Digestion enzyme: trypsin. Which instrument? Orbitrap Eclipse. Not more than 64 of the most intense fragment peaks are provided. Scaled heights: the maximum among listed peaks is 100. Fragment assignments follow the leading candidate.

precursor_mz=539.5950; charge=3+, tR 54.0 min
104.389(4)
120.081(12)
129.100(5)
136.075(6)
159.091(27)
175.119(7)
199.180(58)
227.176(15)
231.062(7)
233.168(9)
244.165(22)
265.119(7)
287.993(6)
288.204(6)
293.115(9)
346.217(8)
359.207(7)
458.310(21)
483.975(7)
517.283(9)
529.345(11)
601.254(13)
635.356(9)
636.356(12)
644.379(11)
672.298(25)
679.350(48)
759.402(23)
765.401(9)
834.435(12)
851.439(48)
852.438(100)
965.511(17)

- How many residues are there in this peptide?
  Length: 14 residues.

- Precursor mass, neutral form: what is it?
  The expression (m/z − 1.00728) × 3 evaluates to 1615.763 Da.

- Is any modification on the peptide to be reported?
  No.

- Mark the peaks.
  175.119: y(1)
288.204: y(2)
458.310: y(4)
529.345: y(5)
644.379: y(6)
759.402: y(7)
601.254: b(5)
672.298: b(6)
159.091: Imm-W

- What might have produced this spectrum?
  AERDEAWDDAAVLR (very strong, 99%)

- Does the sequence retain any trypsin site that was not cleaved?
  Missed after R3; count 1.

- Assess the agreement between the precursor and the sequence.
  The m/z calculates to 539.5936, so the error is +2.5 ppm.

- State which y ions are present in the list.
  y1, y2, y4, y5, y6 and y7.